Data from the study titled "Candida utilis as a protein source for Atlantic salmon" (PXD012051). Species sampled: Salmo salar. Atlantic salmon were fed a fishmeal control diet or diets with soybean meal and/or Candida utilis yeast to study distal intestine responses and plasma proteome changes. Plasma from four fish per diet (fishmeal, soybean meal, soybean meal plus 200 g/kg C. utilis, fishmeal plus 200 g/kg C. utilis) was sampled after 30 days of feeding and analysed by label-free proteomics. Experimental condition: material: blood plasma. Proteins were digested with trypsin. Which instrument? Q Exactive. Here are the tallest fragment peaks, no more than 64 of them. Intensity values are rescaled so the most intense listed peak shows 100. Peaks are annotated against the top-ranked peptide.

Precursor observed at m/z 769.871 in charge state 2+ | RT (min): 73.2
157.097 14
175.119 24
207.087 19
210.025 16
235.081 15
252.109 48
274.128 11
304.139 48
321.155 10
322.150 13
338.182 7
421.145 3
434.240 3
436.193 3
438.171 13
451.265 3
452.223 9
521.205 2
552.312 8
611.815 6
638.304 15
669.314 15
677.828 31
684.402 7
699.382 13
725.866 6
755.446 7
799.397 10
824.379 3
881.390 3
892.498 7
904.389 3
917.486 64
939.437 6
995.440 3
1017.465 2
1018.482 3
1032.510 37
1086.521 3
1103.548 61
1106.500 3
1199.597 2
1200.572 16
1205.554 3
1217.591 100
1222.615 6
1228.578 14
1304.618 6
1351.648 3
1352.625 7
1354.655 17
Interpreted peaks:
- 175.119: y1
- 338.182: y2
- 451.265: y3
- 552.312: y4
- 699.382: y5
- 917.486: y7
- 1032.510: y8
- 1103.548: y9
- 1217.591: y10
- 1354.655: y11
- 677.828: y11++
- 322.150: b3
- 436.193: b4
- 321.155: y2-NH3
- 434.240: y3-NH3
- 1086.521: y9-NH3
- 1200.572: y10-NH3
- 669.314: y11-NH3++
- 304.139: b3-H2O
- 157.097: a2
- 252.109: int HN
- 438.171: int HNAD
Best candidate: SPHNADFAFTLYR
ID confidence: very high
Close rivals: -
Matched intensity: 73% | Backbone bonds with an ion: 10 of 12 | Protein match: Alpha-1-antitrypsin homolog (LOC106608112, A0A1S3SAE4) | Species: Salmo salar | Order not fixed by the main ion series: S1-P2, F7-A8